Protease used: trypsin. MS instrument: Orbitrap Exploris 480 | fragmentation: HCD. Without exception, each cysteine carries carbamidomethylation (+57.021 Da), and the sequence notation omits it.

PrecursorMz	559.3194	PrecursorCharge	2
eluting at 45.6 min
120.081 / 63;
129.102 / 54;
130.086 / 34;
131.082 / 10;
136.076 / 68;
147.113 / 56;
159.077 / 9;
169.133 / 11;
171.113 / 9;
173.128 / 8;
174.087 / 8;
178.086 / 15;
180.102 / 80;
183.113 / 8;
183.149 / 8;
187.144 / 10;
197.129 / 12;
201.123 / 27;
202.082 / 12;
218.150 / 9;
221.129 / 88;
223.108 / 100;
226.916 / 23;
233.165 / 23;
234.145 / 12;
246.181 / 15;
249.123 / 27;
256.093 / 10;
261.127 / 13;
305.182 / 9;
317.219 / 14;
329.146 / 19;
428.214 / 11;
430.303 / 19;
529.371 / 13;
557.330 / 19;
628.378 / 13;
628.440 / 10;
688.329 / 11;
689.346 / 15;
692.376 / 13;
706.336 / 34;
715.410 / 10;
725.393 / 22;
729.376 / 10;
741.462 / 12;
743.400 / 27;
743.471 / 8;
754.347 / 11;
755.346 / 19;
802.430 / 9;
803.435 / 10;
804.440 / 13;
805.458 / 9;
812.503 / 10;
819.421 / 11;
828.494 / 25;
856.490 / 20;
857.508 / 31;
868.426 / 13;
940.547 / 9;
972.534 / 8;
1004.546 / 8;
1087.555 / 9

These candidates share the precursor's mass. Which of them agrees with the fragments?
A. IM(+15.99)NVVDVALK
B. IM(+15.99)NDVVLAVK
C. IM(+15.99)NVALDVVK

Candidate B: IM(+15.99)NDVVLAVK. Matched b and y ion counts: 7 for A, 11 for B and 6 for C.

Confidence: 99%
Ions assigned:
147.113 → y(1)
246.181 → y(2)
317.219 → y(3)
430.303 → y(4)
529.371 → y(5)
628.440 → y(6)
743.471 → y(7)
857.508 → y(8)
1004.546 → y(9)
261.127 → b(2)
688.329 → b(6)
129.102 → y(1)-H2O
130.086 → y(1)-NH3
940.547 → y(9)-CH4SO
197.129 → b(2)-CH4SO